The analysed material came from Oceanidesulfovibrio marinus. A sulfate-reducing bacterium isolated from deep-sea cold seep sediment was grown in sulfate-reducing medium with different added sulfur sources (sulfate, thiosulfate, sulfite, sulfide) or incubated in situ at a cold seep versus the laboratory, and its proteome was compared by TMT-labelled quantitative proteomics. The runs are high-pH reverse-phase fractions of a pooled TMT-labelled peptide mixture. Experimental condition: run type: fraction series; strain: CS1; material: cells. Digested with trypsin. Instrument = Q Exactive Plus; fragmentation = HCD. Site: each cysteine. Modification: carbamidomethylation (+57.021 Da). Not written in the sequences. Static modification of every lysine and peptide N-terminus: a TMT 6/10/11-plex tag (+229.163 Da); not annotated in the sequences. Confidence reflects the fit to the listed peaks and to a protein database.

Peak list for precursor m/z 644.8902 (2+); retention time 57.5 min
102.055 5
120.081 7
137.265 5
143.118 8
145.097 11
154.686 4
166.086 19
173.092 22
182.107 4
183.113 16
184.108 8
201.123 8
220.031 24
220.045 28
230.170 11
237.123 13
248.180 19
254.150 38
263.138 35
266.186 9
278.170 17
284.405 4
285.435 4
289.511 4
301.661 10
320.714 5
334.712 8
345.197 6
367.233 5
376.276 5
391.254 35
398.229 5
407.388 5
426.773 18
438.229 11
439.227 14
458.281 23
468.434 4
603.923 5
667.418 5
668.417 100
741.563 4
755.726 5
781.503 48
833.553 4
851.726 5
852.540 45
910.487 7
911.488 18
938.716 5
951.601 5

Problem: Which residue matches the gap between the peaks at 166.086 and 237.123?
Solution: Here the gap is 71.037, a match for alanine (A) with its residue mass of 71.037.

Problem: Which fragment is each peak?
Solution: 668.417 [b4], 781.503 [b5], 852.540 [b6], 458.281 [b2], 166.086 [y1], 237.123 [y2], 230.170 [intact tag], 120.081 [imm. F], 345.197 [b1], 951.601 [b7]

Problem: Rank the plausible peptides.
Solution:
#1 DIPIIAVTAF (prob. 0.99)

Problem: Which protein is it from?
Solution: histidine kinase (E8L03_10575, A0ABX6NHY2), residues 857 to 866 (not unique: other genes encoding it, 3).

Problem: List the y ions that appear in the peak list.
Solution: y1 and y2.

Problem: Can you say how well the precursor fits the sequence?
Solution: Theory gives m/z 644.8893; the error is then +1.3 ppm.